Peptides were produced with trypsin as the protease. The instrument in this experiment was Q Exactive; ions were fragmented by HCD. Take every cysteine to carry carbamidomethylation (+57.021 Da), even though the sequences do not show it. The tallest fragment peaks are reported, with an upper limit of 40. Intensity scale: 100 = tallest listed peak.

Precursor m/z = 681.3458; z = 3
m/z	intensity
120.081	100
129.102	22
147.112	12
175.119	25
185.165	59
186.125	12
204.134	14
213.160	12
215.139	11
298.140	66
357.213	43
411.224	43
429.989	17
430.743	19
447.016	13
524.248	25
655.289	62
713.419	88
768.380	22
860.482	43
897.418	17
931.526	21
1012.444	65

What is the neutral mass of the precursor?
2041.016 Da [(m/z − 1.00728) × 3].

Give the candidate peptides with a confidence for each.
1) SVHEAMLEDVAFPAEIVGK 99%

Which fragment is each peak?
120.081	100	Imm-F
129.102	22	y1-H2O
147.112	12	y1
175.119	25	unknown
185.165	59	internal IV-CO
186.125	12	y2-H2O
204.134	14	y2
213.160	12	internal IV
215.139	11	unknown
298.140	66	internal PAE
357.213	43	y7²⁺
411.224	43	internal PAEI
429.989	17	unknown
430.743	19	y8²⁺
447.016	13	unknown
524.248	25	b5
655.289	62	b6
713.419	88	y7
768.380	22	b7
860.482	43	y8
897.418	17	b8
931.526	21	y9
1012.444	65	b9

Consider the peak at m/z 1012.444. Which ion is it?
Ion b9 is the peak at m/z 1012.444: the first 9 residues (SVHEAMLED), charge 1+.

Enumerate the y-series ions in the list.
y1, y2, y7, y8 and y9.